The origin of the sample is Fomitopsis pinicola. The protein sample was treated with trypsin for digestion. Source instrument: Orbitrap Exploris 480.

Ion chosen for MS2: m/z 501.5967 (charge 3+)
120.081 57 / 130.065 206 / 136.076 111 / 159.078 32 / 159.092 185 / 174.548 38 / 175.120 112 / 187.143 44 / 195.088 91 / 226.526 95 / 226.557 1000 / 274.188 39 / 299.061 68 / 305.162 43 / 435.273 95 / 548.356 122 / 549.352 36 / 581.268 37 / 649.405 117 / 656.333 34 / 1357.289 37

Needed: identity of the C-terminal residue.
Arginine (R).

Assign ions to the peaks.
120.081 -> immonium F | 159.092 -> immonium W | 175.120 -> y_1 | 195.088 -> b_2 | 305.162 -> y_2-NH3 | 435.273 -> y_3 | 548.356 -> y_4 | 581.268 -> b_6 | 649.405 -> y_5

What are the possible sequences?
GHTDLGSWTLLFR [99%]

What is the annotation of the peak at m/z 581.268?
m/z 581.268 is labelled b_6, which refers to the first 6 residues (GHTDLG), charge 1+.

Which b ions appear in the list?
b2 and b6.